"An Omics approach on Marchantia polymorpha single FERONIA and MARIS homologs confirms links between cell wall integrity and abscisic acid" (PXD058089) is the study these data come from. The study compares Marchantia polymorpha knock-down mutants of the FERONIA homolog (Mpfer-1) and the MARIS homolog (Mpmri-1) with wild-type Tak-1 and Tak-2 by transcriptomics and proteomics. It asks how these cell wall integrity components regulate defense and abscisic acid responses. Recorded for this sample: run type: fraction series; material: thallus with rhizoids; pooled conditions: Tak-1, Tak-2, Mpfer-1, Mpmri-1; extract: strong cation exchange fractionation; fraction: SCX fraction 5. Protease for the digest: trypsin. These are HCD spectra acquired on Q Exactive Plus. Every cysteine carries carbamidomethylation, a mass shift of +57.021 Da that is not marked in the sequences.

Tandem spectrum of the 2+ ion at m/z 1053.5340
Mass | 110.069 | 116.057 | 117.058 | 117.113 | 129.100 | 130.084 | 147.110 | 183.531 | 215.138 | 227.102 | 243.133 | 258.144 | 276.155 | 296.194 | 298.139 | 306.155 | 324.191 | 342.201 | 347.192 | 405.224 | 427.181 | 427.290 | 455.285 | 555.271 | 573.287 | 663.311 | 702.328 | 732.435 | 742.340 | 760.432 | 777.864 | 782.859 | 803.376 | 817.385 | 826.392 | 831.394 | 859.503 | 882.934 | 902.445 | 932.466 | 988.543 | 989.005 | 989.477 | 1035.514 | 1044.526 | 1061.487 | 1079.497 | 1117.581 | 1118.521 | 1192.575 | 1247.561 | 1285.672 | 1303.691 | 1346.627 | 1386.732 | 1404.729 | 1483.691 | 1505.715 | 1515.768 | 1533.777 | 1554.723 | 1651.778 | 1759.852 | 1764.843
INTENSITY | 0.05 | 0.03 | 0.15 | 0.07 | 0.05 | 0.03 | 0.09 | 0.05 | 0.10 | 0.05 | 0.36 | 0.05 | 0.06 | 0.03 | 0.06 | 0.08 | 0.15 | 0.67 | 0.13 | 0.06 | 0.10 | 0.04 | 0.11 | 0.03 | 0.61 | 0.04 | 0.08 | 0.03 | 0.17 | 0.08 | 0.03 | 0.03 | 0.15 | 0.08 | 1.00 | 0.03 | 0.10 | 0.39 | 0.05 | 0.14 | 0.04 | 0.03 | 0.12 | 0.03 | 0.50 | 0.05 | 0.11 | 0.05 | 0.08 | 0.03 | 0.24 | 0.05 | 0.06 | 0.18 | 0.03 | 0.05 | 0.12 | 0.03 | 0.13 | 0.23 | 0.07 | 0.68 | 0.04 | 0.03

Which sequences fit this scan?
1. EIVLPAHVEESVTEPEAEK (almost certain)

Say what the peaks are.
ion	m/z
imm H	110.07
y1-17	130.08
y1	147.11
a2	215.14
internal EP	227.10
b2	243.13
y2-18	258.14
y2	276.16
internal PEA	298.14
internal PAH	306.16
b3-18	324.19
b3	342.20
y3	347.19
internal PAHV	405.22
internal EPEA	427.18
a4	427.29
b4	455.29
y5-18	555.27
y5	573.29
internal PAHVEE	663.31
y6	702.33
a7	732.44
y13^2	742.34
b7	760.43
y14^2	777.86
y7	803.38
y15-18^2	817.39
y15^2	826.39
b8	859.50
y16^2	882.93
y8	902.45
y17^2	932.47
b9	988.54
y18^2	989.01
y9	989.48
parent-18^2	1044.53
b10	1117.58
y10	1118.52
y11	1247.56
b12-18	1285.67
b12	1303.69
y12	1346.63
b13-18	1386.73
b13	1404.73
y13	1483.69
b14-18	1515.77
b14	1533.78
y14	1554.72
y15	1651.78